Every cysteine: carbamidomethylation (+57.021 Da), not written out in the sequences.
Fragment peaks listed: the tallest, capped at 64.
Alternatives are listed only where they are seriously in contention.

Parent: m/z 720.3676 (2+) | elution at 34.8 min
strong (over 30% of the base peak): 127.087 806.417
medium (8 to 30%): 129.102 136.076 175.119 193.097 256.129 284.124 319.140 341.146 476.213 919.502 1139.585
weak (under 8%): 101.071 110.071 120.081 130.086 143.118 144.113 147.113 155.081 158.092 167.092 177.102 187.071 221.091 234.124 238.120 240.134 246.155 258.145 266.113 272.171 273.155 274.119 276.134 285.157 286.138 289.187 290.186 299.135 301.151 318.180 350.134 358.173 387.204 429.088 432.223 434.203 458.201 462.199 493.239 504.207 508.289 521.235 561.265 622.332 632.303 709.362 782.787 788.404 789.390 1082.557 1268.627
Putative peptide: (carb)-KEGYIPSNYVAR (prob. 99%)
Mods: carbamylation on the N-terminus | Theoretical neutral mass: 1438.7205 Da | Source protein: Tyrosine-protein kinase HCK (HCK, P08631) | Species: Homo sapiens | Observed mass: 1438.721 Da | Residues the ladder does not order: Y9-V10
Marked peaks:
| m/z | ion |
|---|---|
| 136.076 | immonium Y |
| 144.113 | a1 |
| 158.092 | y1-NH3 |
| 175.119 | y1 |
| 187.071 | internal-EG |
| 193.097 | internal-GY-CO |
| 221.091 | internal-GY |
| 246.155 | y2 |
| 273.155 | a2 |
| 284.124 | b2-NH3 |
| 299.135 | internal-PSN |
| 301.151 | b2 |
| 341.146 | b3-NH3 |
| 350.134 | internal-EGY |
| 358.173 | b3 |
| 462.199 | internal-PSNY |
| 493.239 | a4 |
| 504.207 | b4-NH3 |
| 508.289 | y4 |
| 521.235 | b4 |
| 561.265 | internal-PSNYV |
| 622.332 | y5 |
| 632.303 | internal-PSNYVA |
| 709.362 | y6 |
| 788.404 | y7-H2O |
| 789.390 | y7-NH3 |
| 806.417 | y7 |
| 919.502 | y8 |
| 1082.557 | y9 |
| 1139.585 | y10 |
| 1268.627 | y11 |

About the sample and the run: Sample source (organism): Homo sapiens. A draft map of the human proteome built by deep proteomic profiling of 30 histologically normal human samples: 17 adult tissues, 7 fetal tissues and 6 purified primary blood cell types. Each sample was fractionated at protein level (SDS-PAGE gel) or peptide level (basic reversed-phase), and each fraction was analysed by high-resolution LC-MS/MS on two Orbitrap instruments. Experimental condition: clinical group: histologically normal; time: adult; material: monocytes; extract: SDS-PAGE gel protein fractionation; method: gel fractionation, LTQ Orbitrap Velos; fraction: 11. Digestion was done with trypsin. The spectra were recorded with HCD fragmentation.